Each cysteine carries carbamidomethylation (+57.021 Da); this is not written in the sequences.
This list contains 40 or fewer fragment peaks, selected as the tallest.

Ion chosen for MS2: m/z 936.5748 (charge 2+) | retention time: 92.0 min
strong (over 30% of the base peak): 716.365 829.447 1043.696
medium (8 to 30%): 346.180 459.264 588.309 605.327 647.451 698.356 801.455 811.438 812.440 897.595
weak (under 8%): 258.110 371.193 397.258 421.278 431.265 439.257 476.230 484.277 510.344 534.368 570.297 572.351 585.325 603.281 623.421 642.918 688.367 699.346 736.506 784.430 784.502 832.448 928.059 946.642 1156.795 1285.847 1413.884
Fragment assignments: 258.110 [int EQ], 346.180 [b3+], 371.193 [int IEQ], 397.258 [y3+], 421.278 [int LPPI], 459.264 [b4+], 484.277 [int LIEQ], 510.344 [y4+], 534.368 [int PPILI], 570.297 [b5-H2O+], 588.309 [b5+], 623.421 [y5+], 642.918 [y11++], 647.451 [int PPILII], 688.367 [a6+], 698.356 [b6-H2O+], 699.346 [b6-NH3+], 716.365 [b6+], 736.506 [y6+], 801.455 [a7+], 811.438 [b7-H2O+], 829.447 [b7+], 928.059 [parent-NH3++], 946.642 [y8+], 1043.696 [y9+], 1156.795 [y10+], 1413.884 [y12+]
Shortlist:
  TMLIEQLPPILIIHLK (secure, 99%)
Elemental formula: C89H154N20O21S | Theoretical neutral mass: 1871.1318 Da | Share of listed intensity explained: 82% | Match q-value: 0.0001 | Measured neutral mass: 1871.135 Da | Order taken from the database: T1-L3, P9-I10, H14-K16

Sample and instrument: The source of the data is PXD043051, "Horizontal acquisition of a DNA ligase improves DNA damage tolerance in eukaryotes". The sample was obtained from Adineta vaga. The sample: material: whole animal soluble protein extract. The protease used was trypsin. Instrument of acquisition: timsTOF Pro.